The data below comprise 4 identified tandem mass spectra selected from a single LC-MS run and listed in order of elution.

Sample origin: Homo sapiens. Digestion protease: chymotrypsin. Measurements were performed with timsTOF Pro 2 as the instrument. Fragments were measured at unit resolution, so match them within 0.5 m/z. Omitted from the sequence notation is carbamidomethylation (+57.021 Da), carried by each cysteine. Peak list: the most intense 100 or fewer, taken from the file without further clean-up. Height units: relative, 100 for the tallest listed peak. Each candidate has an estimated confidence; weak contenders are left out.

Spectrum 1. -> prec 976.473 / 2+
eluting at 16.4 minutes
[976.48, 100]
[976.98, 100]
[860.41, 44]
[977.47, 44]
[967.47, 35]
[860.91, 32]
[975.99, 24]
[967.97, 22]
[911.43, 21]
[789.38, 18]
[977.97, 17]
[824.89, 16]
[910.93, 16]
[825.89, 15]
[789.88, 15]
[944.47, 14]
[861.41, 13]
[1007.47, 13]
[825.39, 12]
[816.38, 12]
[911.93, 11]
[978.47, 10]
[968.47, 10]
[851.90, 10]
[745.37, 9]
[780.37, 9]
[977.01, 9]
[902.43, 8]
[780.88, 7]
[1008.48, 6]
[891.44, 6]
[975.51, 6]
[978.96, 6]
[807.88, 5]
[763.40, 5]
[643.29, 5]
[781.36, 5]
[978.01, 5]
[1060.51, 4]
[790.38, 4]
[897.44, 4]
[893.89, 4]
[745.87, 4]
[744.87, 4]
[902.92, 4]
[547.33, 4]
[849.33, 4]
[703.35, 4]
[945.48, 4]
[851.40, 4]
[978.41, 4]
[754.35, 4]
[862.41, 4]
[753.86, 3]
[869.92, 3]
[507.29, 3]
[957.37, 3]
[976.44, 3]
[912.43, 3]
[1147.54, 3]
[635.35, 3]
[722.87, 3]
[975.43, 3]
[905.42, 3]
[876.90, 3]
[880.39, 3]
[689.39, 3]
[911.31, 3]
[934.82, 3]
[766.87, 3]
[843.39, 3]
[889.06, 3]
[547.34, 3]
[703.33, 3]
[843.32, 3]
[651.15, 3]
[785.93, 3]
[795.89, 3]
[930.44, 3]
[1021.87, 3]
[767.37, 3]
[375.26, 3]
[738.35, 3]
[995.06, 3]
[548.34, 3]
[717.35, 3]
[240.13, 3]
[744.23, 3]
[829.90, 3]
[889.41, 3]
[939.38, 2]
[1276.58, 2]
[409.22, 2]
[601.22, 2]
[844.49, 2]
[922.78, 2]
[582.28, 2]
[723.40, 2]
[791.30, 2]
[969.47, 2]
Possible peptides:
- LHQQQQQQQEETAAATL (prob. 0.99)
Bonds covered: 10 of 16; Order not fixed by the main ion series: L1-Q4, T12-A13, T16-L17
Peak identities: 375.26 = y4, 547.33 = y6, 507.29 = b4, 635.35 = b5, 763.40 = b6, 891.44 = b7, 1147.54 = b9, 1276.58 = b10, 703.35 = b11^2, 789.38 = b13^2, 824.89 = b14^2, 860.41 = b15^2, 745.37 = b6-H2O, 910.93 = b16^2 or y16-H2O^2, 967.47 = precursor-H2O^2

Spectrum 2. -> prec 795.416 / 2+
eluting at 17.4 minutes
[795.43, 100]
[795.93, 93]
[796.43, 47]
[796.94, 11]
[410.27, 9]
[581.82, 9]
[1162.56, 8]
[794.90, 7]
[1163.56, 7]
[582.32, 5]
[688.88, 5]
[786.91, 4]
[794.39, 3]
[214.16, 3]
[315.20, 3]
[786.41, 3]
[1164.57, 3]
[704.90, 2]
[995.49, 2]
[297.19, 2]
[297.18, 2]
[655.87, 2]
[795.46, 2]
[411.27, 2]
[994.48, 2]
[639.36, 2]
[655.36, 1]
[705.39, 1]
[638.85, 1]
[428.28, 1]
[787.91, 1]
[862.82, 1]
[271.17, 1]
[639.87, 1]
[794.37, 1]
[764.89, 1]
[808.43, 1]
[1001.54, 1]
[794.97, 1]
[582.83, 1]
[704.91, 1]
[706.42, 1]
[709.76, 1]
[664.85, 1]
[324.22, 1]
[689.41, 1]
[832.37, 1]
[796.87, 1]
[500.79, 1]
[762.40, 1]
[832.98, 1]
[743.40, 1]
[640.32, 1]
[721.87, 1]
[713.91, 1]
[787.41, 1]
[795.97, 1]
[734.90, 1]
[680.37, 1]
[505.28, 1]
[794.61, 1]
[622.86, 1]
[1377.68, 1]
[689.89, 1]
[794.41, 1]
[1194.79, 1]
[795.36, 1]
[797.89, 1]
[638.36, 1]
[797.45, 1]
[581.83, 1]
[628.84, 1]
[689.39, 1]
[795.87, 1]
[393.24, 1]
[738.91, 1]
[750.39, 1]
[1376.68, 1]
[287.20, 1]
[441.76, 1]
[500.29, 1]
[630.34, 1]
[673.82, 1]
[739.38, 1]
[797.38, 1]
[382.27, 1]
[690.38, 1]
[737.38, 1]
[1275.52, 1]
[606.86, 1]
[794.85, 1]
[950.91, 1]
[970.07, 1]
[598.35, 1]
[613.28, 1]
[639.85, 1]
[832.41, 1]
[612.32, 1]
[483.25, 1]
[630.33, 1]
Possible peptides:
- NVTLPAGEQRKDVY (prob. 0.99)
Bonds covered: 7 of 13; Order not fixed by the main ion series: N1-V2, P5-A6, G7-E8, R10-K11, D12-Y14
Peak identities: 680.37 = y5, 808.43 = y6, 994.48 = y8, 1162.56 = y10, 581.82 = y10^2, 1275.52 = y11, 638.36 = y11^2, 1376.68 = y12, 688.88 = y12^2, 214.16 = b2, 315.20 = b3, 428.28 = b4, 1194.79 = b11, 297.19 = b3-H2O, 410.27 = b4-H2O, 287.20 = a3, 786.41 = precursor-H2O^2, 1163.56 = y10+i

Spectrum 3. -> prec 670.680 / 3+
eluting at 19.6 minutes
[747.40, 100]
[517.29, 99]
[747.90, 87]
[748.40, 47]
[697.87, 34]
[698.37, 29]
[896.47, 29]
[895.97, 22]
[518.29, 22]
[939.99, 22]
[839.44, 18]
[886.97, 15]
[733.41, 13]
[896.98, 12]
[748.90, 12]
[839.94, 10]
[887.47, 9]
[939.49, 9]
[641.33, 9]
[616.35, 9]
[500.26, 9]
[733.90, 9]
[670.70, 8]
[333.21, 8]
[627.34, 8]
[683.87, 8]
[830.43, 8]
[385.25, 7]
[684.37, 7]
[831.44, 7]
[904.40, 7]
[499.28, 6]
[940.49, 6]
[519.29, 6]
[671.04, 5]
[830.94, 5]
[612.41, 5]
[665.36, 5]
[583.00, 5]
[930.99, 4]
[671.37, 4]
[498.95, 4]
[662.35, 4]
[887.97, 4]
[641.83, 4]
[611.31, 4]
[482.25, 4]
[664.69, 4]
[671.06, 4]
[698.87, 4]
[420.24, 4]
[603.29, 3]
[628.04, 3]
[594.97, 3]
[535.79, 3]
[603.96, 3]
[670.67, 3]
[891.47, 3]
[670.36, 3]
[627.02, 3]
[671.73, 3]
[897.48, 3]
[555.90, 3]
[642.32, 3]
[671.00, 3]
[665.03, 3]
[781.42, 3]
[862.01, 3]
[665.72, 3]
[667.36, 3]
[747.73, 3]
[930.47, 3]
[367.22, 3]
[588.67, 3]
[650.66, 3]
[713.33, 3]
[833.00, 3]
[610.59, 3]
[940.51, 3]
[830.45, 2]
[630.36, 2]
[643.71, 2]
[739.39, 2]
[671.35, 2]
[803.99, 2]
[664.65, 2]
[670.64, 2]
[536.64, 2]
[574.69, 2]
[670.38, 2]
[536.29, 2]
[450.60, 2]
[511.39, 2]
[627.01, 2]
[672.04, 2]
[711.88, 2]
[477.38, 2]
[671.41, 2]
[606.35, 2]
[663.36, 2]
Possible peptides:
- APKGASGTREDPNLVPSISN (prob. 0.90)
Bonds covered: 7 of 19; Order not fixed by the main ion series: A1-N13
Peak identities: 333.21 = y3, 420.24 = y4, 517.29 = y5, 616.35 = y6, 641.33 = b13^2, 697.87 = b14^2, 747.40 = b15^2, 839.44 = b17^2, 896.47 = b18^2, 939.49 = b19^2, 500.26 = y5-NH3, 886.97 = b18-H2O^2, 518.29 = y5+i

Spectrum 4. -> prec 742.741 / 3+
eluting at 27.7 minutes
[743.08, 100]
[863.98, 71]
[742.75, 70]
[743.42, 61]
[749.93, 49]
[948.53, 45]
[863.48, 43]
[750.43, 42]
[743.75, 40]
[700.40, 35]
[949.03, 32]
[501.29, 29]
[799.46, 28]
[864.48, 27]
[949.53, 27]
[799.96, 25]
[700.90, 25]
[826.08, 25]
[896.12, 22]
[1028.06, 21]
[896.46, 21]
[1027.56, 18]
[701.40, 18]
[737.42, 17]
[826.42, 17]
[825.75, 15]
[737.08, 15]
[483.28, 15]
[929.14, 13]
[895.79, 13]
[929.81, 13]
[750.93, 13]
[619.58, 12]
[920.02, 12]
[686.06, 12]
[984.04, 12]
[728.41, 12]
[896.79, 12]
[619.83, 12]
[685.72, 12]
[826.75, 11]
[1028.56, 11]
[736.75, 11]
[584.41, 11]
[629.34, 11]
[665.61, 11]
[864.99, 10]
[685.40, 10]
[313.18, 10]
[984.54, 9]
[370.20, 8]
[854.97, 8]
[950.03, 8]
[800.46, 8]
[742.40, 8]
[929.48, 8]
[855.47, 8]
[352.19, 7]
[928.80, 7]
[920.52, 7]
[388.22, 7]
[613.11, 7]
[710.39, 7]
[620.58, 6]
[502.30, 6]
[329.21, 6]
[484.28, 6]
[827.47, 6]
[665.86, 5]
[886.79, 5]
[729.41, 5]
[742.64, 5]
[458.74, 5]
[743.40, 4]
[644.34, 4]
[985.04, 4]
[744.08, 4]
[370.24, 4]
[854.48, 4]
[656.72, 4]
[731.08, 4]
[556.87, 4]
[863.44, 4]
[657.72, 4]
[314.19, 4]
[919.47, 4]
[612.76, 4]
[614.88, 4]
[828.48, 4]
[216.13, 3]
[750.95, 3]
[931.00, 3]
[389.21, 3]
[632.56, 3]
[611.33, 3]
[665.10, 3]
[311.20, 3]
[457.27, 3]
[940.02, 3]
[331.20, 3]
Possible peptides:
- TASAGIQVVGDDLTVTNPKRIA (prob. 0.99)
Bonds covered: 12 of 21; Order not fixed by the main ion series: T1-A2, G10-D12, L13-T14, T16-N17, P18-A22
Peak identities: 584.41 = y5, 799.46 = y7, 556.87 = y10^2, 700.40 = y13^2, 749.93 = y14^2, 863.48 = y16^2, 920.02 = y17^2, 948.53 = y18^2, 984.04 = y19^2, 1028.06 = y20^2, 685.72 = y20^3, 331.20 = b4, 388.22 = b5, 501.29 = b6, 629.34 = b7, 728.41 = b8, 665.10 = b14^2, 313.18 = b4-H2O, 370.20 = b5-H2O, 483.28 = b6-H2O, 611.33 = b7-H2O, 710.39 = b8-H2O, 737.08 = precursor-H2O^3, 484.28 = b6-H2O+i, 502.30 = b6+i, 729.41 = b8+i